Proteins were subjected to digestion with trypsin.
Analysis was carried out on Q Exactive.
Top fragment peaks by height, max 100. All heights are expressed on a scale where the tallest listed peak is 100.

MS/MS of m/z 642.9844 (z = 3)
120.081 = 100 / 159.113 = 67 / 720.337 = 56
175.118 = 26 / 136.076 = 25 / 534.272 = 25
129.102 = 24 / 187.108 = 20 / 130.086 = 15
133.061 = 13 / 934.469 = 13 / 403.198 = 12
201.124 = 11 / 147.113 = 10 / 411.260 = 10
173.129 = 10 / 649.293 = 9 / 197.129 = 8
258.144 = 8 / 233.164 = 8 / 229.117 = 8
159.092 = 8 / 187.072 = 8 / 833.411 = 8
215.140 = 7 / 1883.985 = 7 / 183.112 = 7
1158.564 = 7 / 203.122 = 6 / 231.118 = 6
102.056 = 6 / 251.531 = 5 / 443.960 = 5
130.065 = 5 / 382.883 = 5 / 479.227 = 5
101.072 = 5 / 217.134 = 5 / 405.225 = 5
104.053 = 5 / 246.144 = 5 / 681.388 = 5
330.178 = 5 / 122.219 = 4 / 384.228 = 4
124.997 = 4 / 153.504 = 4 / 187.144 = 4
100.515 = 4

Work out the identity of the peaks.
175.118 = y1 +R, 405.225 = y3 +VM, 534.272 = y4 +E, 649.293 = y5 +D, 720.337 = y6 +A, 833.411 = y7 +I, 934.469 = y8 +T, 187.108 = b2 +SV, 403.198 = b4-H2O, 159.113 = a2, 173.129 = int(SI-CO), 183.112 = int(SI-H2O), 187.072 = int(AD), 187.144 = int(TI-CO), 197.129 = int(TI-H2O), 201.124 = int(SI), 203.122 = int(MV-CO), 215.140 = int(TI), 229.117 = int(EV), 231.118 = int(MV), 102.056 = imm. E, 104.053 = imm. M, 120.081 = imm. F

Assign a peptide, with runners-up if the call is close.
{"SVFSIMVNDTIADEVMR": "99%"}